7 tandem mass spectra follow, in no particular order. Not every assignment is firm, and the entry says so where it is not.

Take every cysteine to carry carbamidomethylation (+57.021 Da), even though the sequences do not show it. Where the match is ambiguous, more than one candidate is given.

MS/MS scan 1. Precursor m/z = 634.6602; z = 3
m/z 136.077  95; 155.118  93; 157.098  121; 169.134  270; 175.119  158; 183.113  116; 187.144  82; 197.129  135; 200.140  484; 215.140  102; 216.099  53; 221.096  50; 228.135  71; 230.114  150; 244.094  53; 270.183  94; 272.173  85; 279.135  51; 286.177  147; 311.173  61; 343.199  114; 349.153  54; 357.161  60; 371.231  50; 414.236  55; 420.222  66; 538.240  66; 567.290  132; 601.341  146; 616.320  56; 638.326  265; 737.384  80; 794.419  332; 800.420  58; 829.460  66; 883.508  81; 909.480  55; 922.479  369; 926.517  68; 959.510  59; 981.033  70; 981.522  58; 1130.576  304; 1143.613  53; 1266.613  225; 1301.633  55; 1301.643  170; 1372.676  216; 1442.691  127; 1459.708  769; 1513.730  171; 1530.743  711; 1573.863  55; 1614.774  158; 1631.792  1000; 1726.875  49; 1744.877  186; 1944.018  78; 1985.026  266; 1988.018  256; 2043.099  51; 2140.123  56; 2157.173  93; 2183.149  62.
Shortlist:
#1 GVITASAGNHAQGVAFSSAR with an M+1 precursor, firm
Formula: C80H129N27O27 | Explained intensity: 61%
Peak labels: 175.12 y1; 420.22 y4; 567.29 y5; 638.33 y6; 794.42 y8; 922.48 y9; 1130.58 y11; 1301.63 y13; 1372.68 y14; 1459.71 y15; 1530.74 y16; 1631.79 y17; 1744.88 y18; 157.10 b2; 270.18 b3; 371.23 b4; 1442.69 y15-NH3; 1513.73 y16-NH3; 1614.77 y17-NH3; 187.14 int(IT-CO); 197.13 int(IT-H2O); 215.14 int(IT); 216.10 int(SAG); 228.14 int(GVA); 230.11 int(ASA); 286.18 int(ITA)

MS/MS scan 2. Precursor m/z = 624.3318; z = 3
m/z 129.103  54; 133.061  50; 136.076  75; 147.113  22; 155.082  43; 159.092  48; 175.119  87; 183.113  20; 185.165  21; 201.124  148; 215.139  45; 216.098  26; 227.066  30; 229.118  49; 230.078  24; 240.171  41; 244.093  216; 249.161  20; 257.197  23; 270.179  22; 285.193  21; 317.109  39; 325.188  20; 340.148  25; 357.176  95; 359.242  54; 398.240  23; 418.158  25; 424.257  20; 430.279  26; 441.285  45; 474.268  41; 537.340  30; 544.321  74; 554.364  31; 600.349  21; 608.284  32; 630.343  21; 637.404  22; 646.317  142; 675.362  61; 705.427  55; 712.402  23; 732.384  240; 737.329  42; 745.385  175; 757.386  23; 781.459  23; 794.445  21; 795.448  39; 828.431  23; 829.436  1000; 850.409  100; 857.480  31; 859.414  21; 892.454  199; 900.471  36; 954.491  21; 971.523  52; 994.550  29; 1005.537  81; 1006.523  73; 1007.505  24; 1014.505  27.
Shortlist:
#1 (carb)-KIGVLTSGGDAPGMNAAIR, tentative
#2 K(carb)IGVLTSGGDAPGMNAAIR, tentative
The site of the modification is ambiguous.
Peak labels, assuming the first: 175.12 y1; 359.24 y3; 430.28 y4; 544.32 y5; 675.36 y6; 732.38 y7; 829.44 y8; 900.47 y9; 285.19 b2; 441.29 b4; 554.36 b5; 971.52 b10; 325.19 b3-NH3; 424.26 b4-NH3; 537.34 b5-NH3; 637.40 b6-H2O; 781.46 b8-H2O; 954.49 b10-NH3; 257.20 a2; 155.08 int(PG); 215.14 int(LT); 230.08 int(GGD); 244.09 int(GDA); 270.18 int(IGV); 317.11 int(SGGD)

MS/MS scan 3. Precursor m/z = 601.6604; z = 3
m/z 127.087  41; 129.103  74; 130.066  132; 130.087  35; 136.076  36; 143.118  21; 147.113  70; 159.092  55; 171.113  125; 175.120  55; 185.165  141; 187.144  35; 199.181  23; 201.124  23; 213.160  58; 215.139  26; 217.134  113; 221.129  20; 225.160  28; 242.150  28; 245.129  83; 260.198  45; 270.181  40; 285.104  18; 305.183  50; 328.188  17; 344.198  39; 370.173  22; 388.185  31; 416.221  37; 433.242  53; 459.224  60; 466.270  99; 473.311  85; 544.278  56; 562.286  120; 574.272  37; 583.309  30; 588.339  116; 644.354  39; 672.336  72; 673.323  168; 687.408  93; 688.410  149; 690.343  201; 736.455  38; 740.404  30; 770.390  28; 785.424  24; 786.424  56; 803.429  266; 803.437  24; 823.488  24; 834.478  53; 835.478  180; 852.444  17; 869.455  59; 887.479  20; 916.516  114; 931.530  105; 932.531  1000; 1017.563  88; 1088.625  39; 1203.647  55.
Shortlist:
#1 VLDTK(carb)WTLLQEQGTK, good
Formula: C80H131N21O26 | Explained intensity: 40%
Peak labels: 147.11 y1; 305.18 y3; 433.24 y4; 562.29 y5; 690.34 y6; 803.43 y7; 916.52 y8; 1017.56 y9; 1203.65 y10; 852.44 y14 2+; 213.16 b2; 328.19 b3; 786.42 b6; 887.48 b7; 129.10 y1-H2O; 130.09 y1-NH3; 416.22 y4-NH3; 544.28 y5-H2O; 672.34 y6-H2O; 673.32 y6-NH3; 785.42 y7-H2O; 583.31 b5-NH3; 869.46 b7-H2O; 185.17 a2; 370.17 int(DTK(carb)-H2O); 388.19 int(DTK(carb)); 574.27 int(DTK(carb)W); 159.09 immonium W

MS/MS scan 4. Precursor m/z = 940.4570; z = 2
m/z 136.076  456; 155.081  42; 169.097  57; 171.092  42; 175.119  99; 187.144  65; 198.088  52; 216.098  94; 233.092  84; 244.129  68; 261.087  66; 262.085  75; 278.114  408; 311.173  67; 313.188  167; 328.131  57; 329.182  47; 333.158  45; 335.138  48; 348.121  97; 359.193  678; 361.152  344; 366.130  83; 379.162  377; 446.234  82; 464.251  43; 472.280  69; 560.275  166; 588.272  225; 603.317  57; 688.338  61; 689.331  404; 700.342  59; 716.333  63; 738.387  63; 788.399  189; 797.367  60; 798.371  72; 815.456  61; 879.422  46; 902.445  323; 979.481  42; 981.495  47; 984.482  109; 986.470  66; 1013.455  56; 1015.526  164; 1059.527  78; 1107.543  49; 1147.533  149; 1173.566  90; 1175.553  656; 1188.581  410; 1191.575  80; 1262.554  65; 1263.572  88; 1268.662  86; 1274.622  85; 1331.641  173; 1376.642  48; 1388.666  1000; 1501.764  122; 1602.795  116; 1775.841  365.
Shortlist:
#1 YNTLGGVCLNVGCIPS(fo)K, good
Formula: C80H130N22O26S2 | Explained intensity: 65%
Peak labels: 359.19 y3; 472.28 y4; 689.33 y6; 788.40 y7; 902.45 y8; 1015.53 y9; 1175.55 y10; 588.27 y10 2+; 1274.62 y11; 1331.64 y12; 1388.67 y13; 1501.76 y14; 1602.80 y15; 278.11 b2; 379.16 b3; 1191.58 b11; 244.13 y2-H2O; 261.09 b2-NH3; 361.15 b3-H2O; 688.34 b7-NH3; 1173.57 b11-H2O; 198.09 int(NT-H2O); 216.10 int(NT); 311.17 int(NTL-H2O); 329.18 int(NTL); 136.08 immonium Y

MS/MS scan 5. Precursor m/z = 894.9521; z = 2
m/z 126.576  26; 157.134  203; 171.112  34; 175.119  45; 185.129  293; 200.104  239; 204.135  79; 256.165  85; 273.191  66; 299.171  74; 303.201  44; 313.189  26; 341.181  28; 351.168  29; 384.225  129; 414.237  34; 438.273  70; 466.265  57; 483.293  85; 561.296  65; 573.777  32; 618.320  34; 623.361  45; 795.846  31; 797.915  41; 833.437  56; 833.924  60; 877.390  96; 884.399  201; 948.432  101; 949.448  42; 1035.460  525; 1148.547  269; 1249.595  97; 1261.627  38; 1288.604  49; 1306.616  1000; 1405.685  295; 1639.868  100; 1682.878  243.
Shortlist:
#1 AIAQVGTISANSDET(fo)VGK, good
Formula: C74H125N21O30 | Explained intensity: 75%
Peak labels: 204.14 y2; 303.20 y3; 877.39 y8; 948.43 y9; 1035.46 y10; 1148.55 y11; 1249.60 y12; 1306.62 y13; 1405.69 y14; 185.13 b2; 256.17 b3; 384.23 b4; 483.29 b5; 414.24 y4-H2O; 1288.60 y13-H2O; 466.27 b5-NH3; 157.13 a2; 200.10 int(AQ); 299.17 int(AQV); 313.19 int(IAQ); 949.45 y9 isotope

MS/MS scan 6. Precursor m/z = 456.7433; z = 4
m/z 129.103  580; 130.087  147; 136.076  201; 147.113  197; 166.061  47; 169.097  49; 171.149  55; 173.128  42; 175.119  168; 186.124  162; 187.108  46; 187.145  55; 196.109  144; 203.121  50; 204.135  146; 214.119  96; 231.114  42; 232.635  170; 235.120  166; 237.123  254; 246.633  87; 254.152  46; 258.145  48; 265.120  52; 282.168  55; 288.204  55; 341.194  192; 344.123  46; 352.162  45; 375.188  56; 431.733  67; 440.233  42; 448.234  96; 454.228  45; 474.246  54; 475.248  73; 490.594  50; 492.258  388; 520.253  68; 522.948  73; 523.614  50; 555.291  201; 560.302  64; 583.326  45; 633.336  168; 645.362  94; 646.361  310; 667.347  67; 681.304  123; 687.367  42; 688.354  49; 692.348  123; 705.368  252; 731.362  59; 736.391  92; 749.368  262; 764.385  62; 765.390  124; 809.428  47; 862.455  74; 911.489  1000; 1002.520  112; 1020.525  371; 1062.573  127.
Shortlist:
#1 (fo)-TKPHVNVGTIGHVDHGK, tentative
#2 TK(fo)PHVNVGTIGHVDHGK, speculative
#3 T(fo)KPHVNVGTIGHVDHGK, speculative
The site of the modification is ambiguous.
Peak labels, assuming the first: 147.11 y1; 204.14 y2; 341.19 y3; 555.29 y5; 692.35 y6; 749.37 y7; 375.19 y7 2+; 862.46 y8; 431.73 y8 2+; 1020.53 y10; 560.30 y11 2+; 490.59 y14 3+; 522.95 y15 3+; 258.15 b2; 492.26 b4; 246.63 b4 2+; 705.37 b6; 129.10 y1-H2O; 130.09 y1-NH3; 186.12 y2-H2O; 187.11 y2-NH3; 731.36 y7-H2O; 1002.52 y10-H2O; 169.10 b3-H2O 2+; 474.25 b4-H2O; 687.37 b6-H2O; 352.16 int(HVD); 448.23 int(PHVN)

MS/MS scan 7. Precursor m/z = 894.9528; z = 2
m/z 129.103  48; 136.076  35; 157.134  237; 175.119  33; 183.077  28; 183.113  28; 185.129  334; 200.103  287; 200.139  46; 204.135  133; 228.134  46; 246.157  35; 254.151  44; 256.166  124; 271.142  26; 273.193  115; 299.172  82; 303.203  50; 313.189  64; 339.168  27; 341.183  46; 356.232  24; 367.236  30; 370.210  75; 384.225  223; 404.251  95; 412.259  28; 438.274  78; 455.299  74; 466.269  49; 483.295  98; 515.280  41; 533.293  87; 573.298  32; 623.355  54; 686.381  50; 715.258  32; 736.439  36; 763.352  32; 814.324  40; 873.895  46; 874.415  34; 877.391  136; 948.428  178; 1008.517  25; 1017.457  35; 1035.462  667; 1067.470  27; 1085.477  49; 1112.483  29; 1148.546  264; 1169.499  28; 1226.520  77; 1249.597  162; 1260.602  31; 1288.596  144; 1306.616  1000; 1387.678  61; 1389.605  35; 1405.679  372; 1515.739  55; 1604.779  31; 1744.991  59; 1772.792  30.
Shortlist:
#1 AIAQVGTISANS(fo)DETVGK, good
Formula: C74H125N21O30 | Explained intensity: 82%
Peak labels: 204.14 y2; 303.20 y3; 404.25 y4; 533.29 y5; 763.35 y7; 877.39 y8; 948.43 y9; 1035.46 y10; 1148.55 y11; 1249.60 y12; 1306.62 y13; 1405.68 y14; 1604.78 y16; 185.13 b2; 256.17 b3; 384.23 b4; 483.30 b5; 129.10 y1-H2O; 515.28 y5-H2O; 1017.46 y10-H2O; 1288.60 y13-H2O; 1387.68 y14-H2O; 1515.74 y15-H2O; 466.27 b5-NH3; 623.36 b7-H2O; 736.44 b8-H2O; 157.13 a2; 356.23 a4; 455.30 a5; 200.10 int(AQ); 200.14 int(QV-CO); 228.13 int(QV); 299.17 int(AQV); 313.19 int(IAQ); 412.26 int(IAQV)

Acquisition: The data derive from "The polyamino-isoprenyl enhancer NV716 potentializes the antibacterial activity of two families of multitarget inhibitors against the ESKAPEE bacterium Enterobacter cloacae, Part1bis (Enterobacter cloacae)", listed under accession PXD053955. The analysed material came from Enterobacter cloacae. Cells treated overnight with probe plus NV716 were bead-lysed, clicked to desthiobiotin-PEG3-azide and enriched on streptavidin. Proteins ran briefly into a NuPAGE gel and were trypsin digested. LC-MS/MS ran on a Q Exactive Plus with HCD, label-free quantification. Digested with trypsin. Acquisition was done on Q Exactive Plus. Fragments with a clear isotope pattern were recalculated as singly charged ions.